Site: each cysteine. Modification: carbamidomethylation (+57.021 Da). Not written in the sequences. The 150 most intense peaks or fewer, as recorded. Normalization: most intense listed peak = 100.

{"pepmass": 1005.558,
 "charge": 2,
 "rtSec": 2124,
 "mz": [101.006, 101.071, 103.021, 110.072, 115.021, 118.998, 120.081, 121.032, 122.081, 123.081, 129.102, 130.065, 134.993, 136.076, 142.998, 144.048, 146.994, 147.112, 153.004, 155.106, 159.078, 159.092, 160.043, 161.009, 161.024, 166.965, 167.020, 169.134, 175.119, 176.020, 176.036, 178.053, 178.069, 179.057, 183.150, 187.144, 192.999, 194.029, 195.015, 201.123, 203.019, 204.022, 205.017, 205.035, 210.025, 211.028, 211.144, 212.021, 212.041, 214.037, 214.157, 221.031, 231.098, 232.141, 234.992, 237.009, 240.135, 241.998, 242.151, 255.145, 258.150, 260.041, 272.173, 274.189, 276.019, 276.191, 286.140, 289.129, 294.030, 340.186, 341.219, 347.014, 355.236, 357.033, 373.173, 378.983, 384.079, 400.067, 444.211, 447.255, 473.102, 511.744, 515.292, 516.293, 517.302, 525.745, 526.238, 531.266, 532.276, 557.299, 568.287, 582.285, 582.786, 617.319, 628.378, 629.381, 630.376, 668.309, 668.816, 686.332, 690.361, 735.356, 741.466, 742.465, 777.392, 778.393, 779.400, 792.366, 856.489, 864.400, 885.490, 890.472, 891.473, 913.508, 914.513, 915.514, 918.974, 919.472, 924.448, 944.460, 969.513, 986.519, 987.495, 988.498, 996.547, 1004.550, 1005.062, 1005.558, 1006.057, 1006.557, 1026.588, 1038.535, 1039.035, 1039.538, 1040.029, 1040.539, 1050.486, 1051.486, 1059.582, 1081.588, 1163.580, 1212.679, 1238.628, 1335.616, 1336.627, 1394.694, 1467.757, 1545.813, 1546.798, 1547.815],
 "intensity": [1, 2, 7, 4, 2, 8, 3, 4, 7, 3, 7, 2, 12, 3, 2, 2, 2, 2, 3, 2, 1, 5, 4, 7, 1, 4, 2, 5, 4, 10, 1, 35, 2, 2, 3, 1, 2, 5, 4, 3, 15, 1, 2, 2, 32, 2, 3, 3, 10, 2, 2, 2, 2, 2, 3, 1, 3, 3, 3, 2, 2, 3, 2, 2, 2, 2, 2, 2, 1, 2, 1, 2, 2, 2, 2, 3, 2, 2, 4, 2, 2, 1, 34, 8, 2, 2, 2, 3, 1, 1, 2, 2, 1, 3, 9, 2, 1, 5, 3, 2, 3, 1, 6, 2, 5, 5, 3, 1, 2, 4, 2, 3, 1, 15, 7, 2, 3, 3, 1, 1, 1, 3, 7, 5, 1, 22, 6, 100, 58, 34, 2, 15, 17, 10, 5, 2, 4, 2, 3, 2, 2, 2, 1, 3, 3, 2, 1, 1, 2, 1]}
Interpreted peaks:
| m/z | ion |
|---|---|
| 175.119 | y1 |
| 272.173 | y2 |
| 885.490 | y7 |
| 231.098 | b2 |
| 373.173 | b4 |
| 444.211 | b5 |
| 557.299 | b6 |
| 686.332 | b7 |
| 255.145 | y2-NH3 |
| 1081.588 | y9-NH3 |
| 996.547 | p-H2O 2+ |
| 1005.558 | p 2+ |
| 101.071 | imm. Q |
| 120.081 | imm. F |
| 1006.057 | p 2+ M+1 |
| 1006.557 | p 2+ M+2 |
Best candidate: [Acetyl]-STAAALELIGRPQFLQPR
How sure: 90%
Lower-ranked matches: none in contention
Explained intensity: 28%
Bond coverage: 8 of 17
Source protein: Coiled-coil serine rich 2 (Ccser2, A0A286YEB1)
Species: Mus musculus
Observed mass: 2009.101 Da

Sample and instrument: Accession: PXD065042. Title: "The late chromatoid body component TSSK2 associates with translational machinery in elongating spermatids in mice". This one is from Mus musculus. The sample: strain: C57BL/6; material: testis lysate; treatment: anti-TSSK2 immunoprecipitation; extract: co-immunoprecipitation on Protein G beads. Protease used: trypsin. Mass spectrometer: Q Exactive HF. Fragmentation method: HCD.